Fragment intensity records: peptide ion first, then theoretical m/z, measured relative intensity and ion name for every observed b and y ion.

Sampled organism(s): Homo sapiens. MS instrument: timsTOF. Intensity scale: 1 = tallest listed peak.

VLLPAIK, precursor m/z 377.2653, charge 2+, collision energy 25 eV
260.20=0.542 y2+;
331.23=0.414 y3+;
428.29=0.759 y4+;
541.37=1.000 y5+;
654.45=0.842 y6+

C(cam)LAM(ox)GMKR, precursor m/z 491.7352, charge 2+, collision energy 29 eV
274.12=0.129 b2+;
491.28=0.125 y4+;
492.19=0.035 b4+;
638.31=0.102 y5+;
709.35=1.000 y6+;
808.35=0.027 b7+;
822.43=0.186 y7+

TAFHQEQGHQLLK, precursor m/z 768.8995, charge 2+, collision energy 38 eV
373.28=1.000 y3+;
457.22=0.604 b4+;
501.34=0.288 y4+;
585.28=0.734 b5+;
638.40=0.676 y5+;
695.42=0.676 y6+;
714.32=0.554 b6+;
823.48=0.432 y7+;
899.40=0.345 b8+;
952.52=0.381 y8+;
1080.58=0.281 y9+;
1164.52=0.633 b10+;
1217.64=0.496 y10+;
1277.60=0.496 b11+

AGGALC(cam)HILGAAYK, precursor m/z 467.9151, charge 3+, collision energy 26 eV
257.12=0.557 b4+;
310.18=0.450 y2+;
370.21=0.322 b5+;
381.21=0.507 y3+;
436.75=1.000 y8++;
447.24=0.686 b9++;
452.25=0.428 y4+;
509.27=0.729 y5+;
511.27=0.493 b11++;
516.77=0.729 y9++;
546.78=0.993 b12++;
573.31=1.000 y10++;
608.83=0.714 y11++;
622.36=0.643 y6+;
637.34=0.743 y12++;
665.85=0.650 y13++;
667.30=0.521 b7+;
735.44=0.564 y7+;
780.38=0.179 b8+;
872.50=0.936 y8+;
893.47=0.371 b9+;
950.49=0.757 b10+;
1021.52=0.221 b11+;
1032.53=0.407 y9+

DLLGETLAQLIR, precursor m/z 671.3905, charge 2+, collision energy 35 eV
229.12=0.365 b2+;
288.20=0.346 y2+;
342.20=0.475 b3+;
399.22=0.228 b4+;
401.29=0.182 y3+;
528.27=0.122 b5+;
529.35=0.300 y4+;
600.38=0.730 y5+;
629.31=0.380 b6+;
713.47=0.354 y6+;
814.51=0.384 y7+;
941.49=0.452 b9+;
943.56=0.760 y8+;
1000.58=1.000 y9+;
1054.58=0.175 b10+;
1113.66=0.167 y10+

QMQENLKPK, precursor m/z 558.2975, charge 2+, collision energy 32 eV
244.17=0.723 y2+;
260.11=0.921 b2+;
372.26=0.503 y3+;
388.16=0.345 b3+;
485.34=0.791 y4+;
517.21=0.367 b4+;
599.39=0.486 y5+;
631.25=0.458 b5+;
728.43=1.000 y6+;
744.33=0.429 b6+;
856.49=0.791 y7+;
872.43=0.356 b7+;
969.48=0.435 b8+;
987.53=0.226 y8+

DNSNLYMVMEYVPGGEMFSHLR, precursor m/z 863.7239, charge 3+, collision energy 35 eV
230.08=0.413 b2+;
317.11=0.200 b3+;
425.26=0.098 y3+;
431.15=0.305 b4+;
460.23=0.251 y7++;
517.25=0.216 y9++;
544.24=0.679 b5+;
565.77=0.432 y10++;
615.31=0.336 y11++;
696.84=0.406 y12++;
707.30=0.362 b6+;
761.36=0.438 y13++;
790.40=0.124 y6+;
826.88=0.289 y14++;
876.42=0.340 y15++;
937.41=0.219 b8+;
941.94=0.425 y16++;
976.47=0.105 y8+;
1023.47=1.000 y17++;
1033.49=0.213 y9+;
1068.45=0.133 b9+;
1080.01=0.355 y18++;
1130.54=0.244 y10+;
1137.03=0.521 y19++;
1180.55=0.219 y20++;
1197.49=0.133 b10+;
1229.61=0.105 y11+;
1360.55=0.200 b11+;
1459.62=0.165 b12+